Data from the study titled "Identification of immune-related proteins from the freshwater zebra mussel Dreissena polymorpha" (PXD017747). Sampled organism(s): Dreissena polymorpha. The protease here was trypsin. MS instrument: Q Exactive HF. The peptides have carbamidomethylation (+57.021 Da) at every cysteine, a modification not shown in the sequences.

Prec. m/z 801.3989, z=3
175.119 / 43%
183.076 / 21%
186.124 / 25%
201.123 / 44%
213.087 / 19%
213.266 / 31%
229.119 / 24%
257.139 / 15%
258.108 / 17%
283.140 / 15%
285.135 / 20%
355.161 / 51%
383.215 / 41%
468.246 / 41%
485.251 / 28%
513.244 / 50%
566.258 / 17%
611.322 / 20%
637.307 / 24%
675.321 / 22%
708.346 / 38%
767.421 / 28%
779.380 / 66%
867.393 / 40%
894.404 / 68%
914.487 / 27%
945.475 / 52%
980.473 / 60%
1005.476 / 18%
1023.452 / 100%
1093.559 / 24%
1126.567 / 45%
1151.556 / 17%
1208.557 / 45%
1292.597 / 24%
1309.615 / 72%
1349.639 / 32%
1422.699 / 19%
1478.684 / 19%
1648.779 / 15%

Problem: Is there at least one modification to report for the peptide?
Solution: Nope.

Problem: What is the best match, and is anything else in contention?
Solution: DLFHPEQLITGKEDAANNYAR (0.99)

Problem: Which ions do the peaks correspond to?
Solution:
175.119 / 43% y1
183.076 / 21% ?
186.124 / 25% int GK
201.123 / 44% a2
213.087 / 19% ?
213.266 / 31% ?
229.119 / 24% b2
257.139 / 15% int FH-CO
258.108 / 17% ?
283.140 / 15% ?
285.135 / 20% int FH
355.161 / 51% int PEQ
383.215 / 41% ?
468.246 / 41% int PEQL
485.251 / 28% a4
513.244 / 50% b4
566.258 / 17% ?
611.322 / 20% ?
637.307 / 24% y5
675.321 / 22% ?
708.346 / 38% y6
767.421 / 28% ?
779.380 / 66% y7
867.393 / 40% b7
894.404 / 68% y8
914.487 / 27% ?
945.475 / 52% y17^2+
980.473 / 60% b8
1005.476 / 18% y18-NH3^2+
1023.452 / 100% y9
1093.559 / 24% b9
1126.567 / 45% ?
1151.556 / 17% y10
1208.557 / 45% y11
1292.597 / 24% y12-NH3
1309.615 / 72% y12
1349.639 / 32% ?
1422.699 / 19% y13
1478.684 / 19% ?
1648.779 / 15% ?
Likely interfering peptide: EAGAGGLSIAVEGPSKAEVDFEDR, charge 3, m/z 802.06; its peaks: 258.108 -> b3 | 566.258 -> y4 | 1349.639 -> y12 | 1478.684 -> y13 | 1648.779 -> y15